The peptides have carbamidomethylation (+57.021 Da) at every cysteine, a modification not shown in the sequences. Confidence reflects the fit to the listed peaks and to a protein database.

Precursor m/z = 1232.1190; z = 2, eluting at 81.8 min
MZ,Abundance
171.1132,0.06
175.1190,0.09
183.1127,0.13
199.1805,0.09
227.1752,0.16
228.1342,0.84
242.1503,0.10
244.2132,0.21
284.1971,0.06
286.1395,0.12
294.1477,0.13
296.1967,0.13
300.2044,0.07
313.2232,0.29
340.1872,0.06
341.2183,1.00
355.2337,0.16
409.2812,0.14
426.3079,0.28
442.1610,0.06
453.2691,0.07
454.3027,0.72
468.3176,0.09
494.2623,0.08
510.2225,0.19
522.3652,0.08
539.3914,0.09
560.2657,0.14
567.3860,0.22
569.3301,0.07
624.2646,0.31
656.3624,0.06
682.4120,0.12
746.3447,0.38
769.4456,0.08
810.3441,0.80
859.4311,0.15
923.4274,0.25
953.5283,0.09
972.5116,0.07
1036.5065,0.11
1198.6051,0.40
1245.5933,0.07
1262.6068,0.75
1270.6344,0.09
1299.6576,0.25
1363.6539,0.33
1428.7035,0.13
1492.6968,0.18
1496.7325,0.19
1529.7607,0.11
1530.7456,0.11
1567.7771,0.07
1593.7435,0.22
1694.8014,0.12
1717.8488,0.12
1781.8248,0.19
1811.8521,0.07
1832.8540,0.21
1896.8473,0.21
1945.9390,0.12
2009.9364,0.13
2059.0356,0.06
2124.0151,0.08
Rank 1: GAVILLDSTTETPELIWNSEM(+15.99)K
Confidence: 0.99
Mass error: -0.7 ppm; Matched intensity: 79%; Backbone bonds with an ion: 16 of 21; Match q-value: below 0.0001; Stretches of unproven order: G1-V3, P13-E14, S19-E20, M21-K22
Annotation:
mz,ion
171.1132,internal AV
199.1805,internal IL-CO
227.1752,internal IL
228.1342,b3
284.1971,internal AVI
294.1477,y2
313.2232,a4
340.1872,internal PEL
341.2183,b4
426.3079,a5
453.2691,internal PELI
454.3027,b5
510.2225,y4
539.3914,a6
560.2657,y5-CH4SO
567.3860,b6
624.2646,y5
682.4120,b7
746.3447,y6-CH4SO
769.4456,b8
810.3441,y6
859.4311,y7-CH4SO
923.4274,y7
953.5283,b10-H2O
972.5116,y8-CH4SO
1036.5065,y8
1198.6051,y10-CH4SO
1262.6068,y10
1299.6576,y11-CH4SO
1363.6539,y11
1428.7035,y12-CH4SO
1492.6968,y12
1593.7435,y13
1694.8014,y14
1781.8248,y15
1832.8540,y16-CH4SO
1896.8473,y16
1945.9390,y17-CH4SO
2009.9364,y17

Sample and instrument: The sample was sourced from Entamoeba histolytica HM-1:IMSS. Conditions of this sample: strain: HM-1:IMSS; material: trophozoites; genotype: empty vector (pEhEx-HA mock); treatment: DSP crosslinking; medium: BIS medium; extract: anti-HA co-immunoprecipitation eluate. Proteins were cut into peptides with trypsin. MS instrument: Orbitrap Fusion Lumos.